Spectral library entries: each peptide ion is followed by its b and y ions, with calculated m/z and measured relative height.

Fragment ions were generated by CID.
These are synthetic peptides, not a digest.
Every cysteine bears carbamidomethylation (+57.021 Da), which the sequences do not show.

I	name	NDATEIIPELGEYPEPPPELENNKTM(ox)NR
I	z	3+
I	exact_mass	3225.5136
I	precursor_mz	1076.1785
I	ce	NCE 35
402.162 | 1 <b4>; 531.205 | 1 <b5>
644.289 | 4 <b6>; 681.328 | 1 <y11^2>
729.854 | 1 <y12^2>; 757.373 | 6 <b7>
778.380 | 20 <y13^2>; 779.383 | 5 <y6>
891.428 | 11 <y15^2>; 893.426 | 1 <y7>
972.960 | 7 <y16^2>; 1037.481 | 3 <y17^2>
1065.992 | 5 <y18^2>; 1096.552 | 2 <b10>
1122.534 | 2 <y19^2>; 1187.055 | 2 <y20^2>
1235.581 | 100 <y21^2>; 1282.616 | 3 <b12>
1292.123 | 26 <y22^2>; 1348.665 | 14 <y23^2>
1413.187 | 7 <y24^2>; 1445.679 | 2 <b13>
1463.711 | 7 <y25^2>; 1671.775 | 4 <b15>

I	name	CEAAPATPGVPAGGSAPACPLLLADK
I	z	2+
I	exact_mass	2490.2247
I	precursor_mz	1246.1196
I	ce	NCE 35
361.118 | 2 <b3>; 432.155 | 4 <b4>
446.261 | 3 <y4>; 559.345 | 3 <y5>
600.245 | 3 <b6>; 656.850 | 1 <y13^2>
685.361 | 6 <y14^2>; 701.292 | 16 <b7>
769.482 | 12 <y7>; 855.367 | 1 <b9>
895.977 | 18 <y19^2>; 929.512 | 5 <y8>
946.501 | 10 <y20^2>; 954.435 | 34 <b10>
1030.546 | 83 <y22^2>; 1066.064 | 18 <y23^2>
1097.602 | 33 <y10>; 1101.583 | 3 <y24^2>
1122.525 | 4 <b12>; 1168.639 | 7 <y11>
1179.546 | 2 <b13>; 1255.672 | 2 <y12>
1312.693 | 4 <y13>; 1323.600 | 2 <b15>
1369.714 | 9 <y14>; 1394.637 | 14 <b16>
1537.804 | 100 <y16>; 1562.727 | 2 <b18>
1636.873 | 1 <y17>; 1693.894 | 2 <y18>
1722.757 | 5 <b19>; 1790.947 | 57 <y19>
1891.995 | 7 <y20>

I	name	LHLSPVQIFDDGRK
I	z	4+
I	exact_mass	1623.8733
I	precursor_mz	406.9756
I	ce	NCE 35
274.663 | 9 <b5^2>; 284.152 | 1 <y7^3>
324.197 | 13 <b6^2>; 326.838 | 9 <y8^3>
369.182 | 7 <y6^2>; 388.227 | 21 <b7^2>
392.212 | 1 <y10^3>; 425.725 | 23 <y7^2>
444.769 | 3 <b8^2>; 451.266 | 2 <b4>
489.754 | 100 <y8^2>; 548.319 | 13 <b5>
647.388 | 4 <b6>

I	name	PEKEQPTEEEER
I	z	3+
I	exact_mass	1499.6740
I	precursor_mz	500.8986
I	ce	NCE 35
175.119 | 16 <y1>; 227.103 | 16 <b2>
304.162 | 56 <y2>; 355.198 | 24 <b3>
396.672 | 24 <y6^2>; 405.703 | 44 <b7^2>
433.204 | 32 <y3>; 445.199 | 100 <y7^2>
470.225 | 32 <b8^2>; 484.240 | 28 <b4>
534.746 | 8 <b9^2>; 562.247 | 68 <y4>
599.267 | 20 <b10^2>; 612.299 | 48 <b5>
637.797 | 60 <y10^2>; 663.788 | 12 <b11^2>
691.289 | 92 <y5>; 702.318 | 52 <y11^2>
792.337 | 28 <y6>; 889.390 | 20 <y7>

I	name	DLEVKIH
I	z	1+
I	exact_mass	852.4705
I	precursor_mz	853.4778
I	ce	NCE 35
269.161 | 2 <y2>; 358.161 | 17 <b3>
397.256 | 5 <y3>; 457.229 | 25 <b4>
496.324 | 8 <y4>; 585.324 | 12 <b5>
625.367 | 2 <y5>; 698.408 | 100 <b6>
738.451 | 11 <y6>